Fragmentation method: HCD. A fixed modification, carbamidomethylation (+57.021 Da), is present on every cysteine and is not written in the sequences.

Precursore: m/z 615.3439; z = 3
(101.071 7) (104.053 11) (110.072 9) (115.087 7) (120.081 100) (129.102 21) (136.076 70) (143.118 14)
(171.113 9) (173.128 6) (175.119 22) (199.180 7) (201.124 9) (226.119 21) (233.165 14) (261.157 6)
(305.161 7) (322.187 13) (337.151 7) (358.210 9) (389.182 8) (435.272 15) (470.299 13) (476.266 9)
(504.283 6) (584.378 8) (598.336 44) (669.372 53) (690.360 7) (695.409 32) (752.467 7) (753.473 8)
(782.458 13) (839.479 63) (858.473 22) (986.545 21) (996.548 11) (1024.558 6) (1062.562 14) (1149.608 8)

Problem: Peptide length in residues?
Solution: It contains 15 residues.

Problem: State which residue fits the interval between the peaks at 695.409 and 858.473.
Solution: The residue matching the gap of 163.064 is tyrosine (Y), residue mass 163.063.

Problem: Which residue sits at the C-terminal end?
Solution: Arginine, symbol R.

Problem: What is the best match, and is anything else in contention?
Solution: KVIEPQYFGLAYLFR 99%

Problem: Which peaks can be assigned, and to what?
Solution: immonium F = 120.081; immonium Y = 136.076; y7 = 839.479; y5 = 669.372; y4 = 598.336; b6 = 695.409; y1 = 175.119; b7 = 858.473; y8 = 986.545; int(PQ) = 226.119; y3 = 435.272; int(GL-CO) = 143.118; b9 = 1062.562; b4 = 470.299; y6 = 782.458; y2 = 322.187; int(GL) = 171.113; y9 = 1149.608; int(PQY) = 389.182; immonium Q = 101.071; y2-NH3 = 305.161

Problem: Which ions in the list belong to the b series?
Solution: b4, b6, b7 and b9.